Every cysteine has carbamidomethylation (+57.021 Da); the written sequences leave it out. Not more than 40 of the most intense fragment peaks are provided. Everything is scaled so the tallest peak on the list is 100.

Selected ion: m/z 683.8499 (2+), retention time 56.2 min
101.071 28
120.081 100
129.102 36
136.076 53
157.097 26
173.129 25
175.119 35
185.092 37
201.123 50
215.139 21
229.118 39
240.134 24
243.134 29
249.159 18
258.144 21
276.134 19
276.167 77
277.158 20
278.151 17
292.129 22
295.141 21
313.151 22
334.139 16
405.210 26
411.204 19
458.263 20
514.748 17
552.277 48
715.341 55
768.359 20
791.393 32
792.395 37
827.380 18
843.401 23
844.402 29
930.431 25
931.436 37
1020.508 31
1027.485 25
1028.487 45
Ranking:
1) ISGLEVFDIDMK	0.65
2) something unlisted	0.35
Marked peaks: Imm-F 120.08; b2+ 201.12; y1-H2O+ 129.10; a2+ 173.13; b3-H2O+ 240.13; b3+ 258.14; y6+ 768.36; y2+ 278.15

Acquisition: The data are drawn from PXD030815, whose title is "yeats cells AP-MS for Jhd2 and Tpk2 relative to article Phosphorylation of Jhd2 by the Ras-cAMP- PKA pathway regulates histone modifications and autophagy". Source species: Saccharomyces cerevisiae. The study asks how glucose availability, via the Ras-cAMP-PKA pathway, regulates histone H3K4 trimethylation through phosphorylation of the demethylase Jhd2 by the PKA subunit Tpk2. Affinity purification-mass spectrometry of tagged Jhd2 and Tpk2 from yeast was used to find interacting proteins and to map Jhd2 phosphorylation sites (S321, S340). Conditions of this sample: material: affinity-purified protein complexes from cell lysate; medium: YPD rich medium; time: grown to OD600 1.0; extract: anti-FLAG or IgG bead affinity purification, on-bead trypsin digest. For digestion, trypsin was used. Instrument: Q Exactive HF; fragmentation: HCD.